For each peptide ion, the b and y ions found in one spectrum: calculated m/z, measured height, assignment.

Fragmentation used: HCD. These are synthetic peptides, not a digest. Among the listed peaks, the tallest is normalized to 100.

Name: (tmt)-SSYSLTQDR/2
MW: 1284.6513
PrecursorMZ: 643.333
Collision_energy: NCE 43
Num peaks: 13
175.119 100 y1
290.146 10 y2
317.202 13 b1
404.234 16 b2
418.204 5 y3
567.298 19 b3
654.330 51 b4
719.368 11 y6
767.414 17 b5
868.461 6 b6
882.432 6 y7
969.464 6 y8
1111.547 7 b8

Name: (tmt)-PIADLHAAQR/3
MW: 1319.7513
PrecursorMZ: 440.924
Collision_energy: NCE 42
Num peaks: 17
175.119 36 y1
291.659 27 y5^2
303.178 5 y2
327.223 3 b1
348.201 4 y6^2
374.215 24 y3
438.761 2 b6^2
440.307 27 b2
445.252 78 y4
511.344 17 b3
582.311 15 y5
626.371 100 b4
695.395 4 y6
739.455 11 b5
810.422 2 y7
881.459 3 y8
994.543 2 y9

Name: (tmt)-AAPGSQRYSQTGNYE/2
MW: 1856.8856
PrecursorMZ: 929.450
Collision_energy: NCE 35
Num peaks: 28
148.060 2 y1
301.207 84 b1
311.124 10 y2
372.244 100 b2
425.167 2 y3
449.259 8 b7^2
469.297 2 b3
530.790 2 b8^2
574.307 2 b9^2
583.236 2 y5
613.351 6 b5
638.336 6 b10^2
688.860 3 b11^2
717.370 6 b12^2
741.409 6 b6
743.831 5 y13^2
774.392 31 b13^2
779.350 2 y14^2
855.924 13 b14^2
897.510 2 b7
961.390 2 y8
1117.491 2 y9
1245.549 2 y10
1275.664 1 b10
1332.582 2 y11
1389.603 4 y12
1486.656 27 y13
1557.693 8 y14

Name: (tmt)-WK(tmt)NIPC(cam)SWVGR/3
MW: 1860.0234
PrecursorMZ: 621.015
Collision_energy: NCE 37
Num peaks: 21
175.119 28 y1
232.140 8 y2
331.209 4 y3
387.257 16 b2^2
416.250 12 b1
431.205 12 y7^2
444.279 100 b3^2
500.821 72 b4^2
517.288 4 y4
604.320 8 y5
629.363 16 b6^2
672.879 24 b7^2
723.398 16 y10^2
764.351 12 y6
765.918 8 b8^2
843.963 8 b10^2
861.404 80 y7
887.550 8 b3
974.488 4 y8
1000.634 4 b4
1088.531 8 y9

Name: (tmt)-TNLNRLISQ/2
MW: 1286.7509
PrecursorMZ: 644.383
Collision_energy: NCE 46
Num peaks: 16
147.076 33 y1
234.108 18 y2
331.218 22 b1
414.748 23 b5^2
445.261 100 b2
471.290 5 b6^2
527.832 3 b7^2
558.345 70 b3
571.348 2 b8^2
616.378 6 y5
672.388 40 b4
730.421 5 y6
828.489 3 b5
843.505 4 y7
941.573 3 b6
957.548 8 y8

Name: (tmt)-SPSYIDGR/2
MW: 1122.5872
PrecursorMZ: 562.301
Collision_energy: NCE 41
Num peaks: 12
175.119 11 y1
232.140 100 y2
317.202 25 b1
347.167 3 y3
460.251 2 y4
501.287 15 b3
623.315 2 y5
664.350 24 b4
710.347 2 y6
777.434 5 b5
807.400 17 y7
892.461 16 b6

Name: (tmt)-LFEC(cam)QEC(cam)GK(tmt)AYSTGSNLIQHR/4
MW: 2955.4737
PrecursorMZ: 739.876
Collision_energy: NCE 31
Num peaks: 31
175.119 64 y1
277.164 12 y4^2
312.178 27 y2
333.706 12 y5^2
343.254 33 b1
440.236 73 y3
462.754 18 y8^2
490.323 64 b2
553.320 100 y4
556.794 18 y10^2
619.365 97 b3
666.405 42 y5
779.396 67 b4
780.448 48 y6
805.907 39 b9^2
841.426 82 b10^2
867.480 39 y7
880.984 58 y14^2
907.455 58 b5
922.957 73 b11^2
924.501 73 y8
960.999 85 y15^2
966.473 42 b12^2
1016.997 27 b13^2
1025.549 61 y9
1036.497 58 b6
1045.508 39 b14^2
1089.550 30 y17^2
1112.581 61 y10
1146.046 45 b16^2
1202.588 27 b17^2

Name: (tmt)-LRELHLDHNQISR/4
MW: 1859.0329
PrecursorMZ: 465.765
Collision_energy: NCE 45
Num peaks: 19
175.119 100 y1
250.181 10 b2^2
262.151 49 y2
314.703 16 b3^2
331.213 2 b6^3
343.254 11 b1
371.245 9 b4^2
375.235 22 y3
415.242 3 b8^3
439.774 33 b5^2
496.316 7 b6^2
499.355 2 b2
503.294 13 y4
553.830 27 b7^2
617.337 12 y5
622.359 4 b8^2
628.398 4 b3
741.482 5 b4
878.541 5 b5

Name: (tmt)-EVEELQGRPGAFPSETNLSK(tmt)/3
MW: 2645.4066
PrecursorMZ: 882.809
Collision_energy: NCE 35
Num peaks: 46
359.213 100 b1
376.276 59 y1
458.281 44 b2
463.308 74 y2
552.809 10 y8^2
576.392 31 y3
585.819 38 b8^2
587.324 64 b3
626.343 8 y9^2
662.857 5 b10^2
690.435 26 y4
698.375 13 b11^2
716.366 100 b4
738.898 8 y12^2
771.909 18 b12^2
791.482 44 y5
816.949 5 y13^2
820.436 3 b13^2
829.450 62 b5
845.460 15 y14^2
863.952 5 b14^2
909.489 10 y15^2
920.525 13 y6
928.473 26 b15^2
957.509 46 b6
966.031 31 y16^2
978.997 8 b16^2
1007.557 18 y7
1014.531 26 b7
1030.552 26 y17^2
1036.018 41 b17^2
1092.560 18 b18^2
1095.074 26 y18^2
1104.610 85 y8
1136.076 13 b19^2
1144.608 36 y19^2
1170.632 15 b8
1251.678 15 y9
1322.715 8 y10
1324.706 3 b10
1379.737 10 y11
1395.743 5 b11
1476.790 41 y12
1542.811 10 b12
1689.912 3 y14
1855.939 3 b15

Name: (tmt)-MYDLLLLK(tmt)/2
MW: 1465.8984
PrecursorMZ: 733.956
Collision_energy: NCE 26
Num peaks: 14
361.211 33 b1
376.276 56 y1
489.360 40 y2
524.274 16 b2
602.444 39 y3
639.301 100 b3
715.528 24 y4
752.385 23 b4
828.612 83 y5
865.469 38 b5
943.639 10 y6
978.553 36 b6
1091.637 29 b7
1106.702 25 y7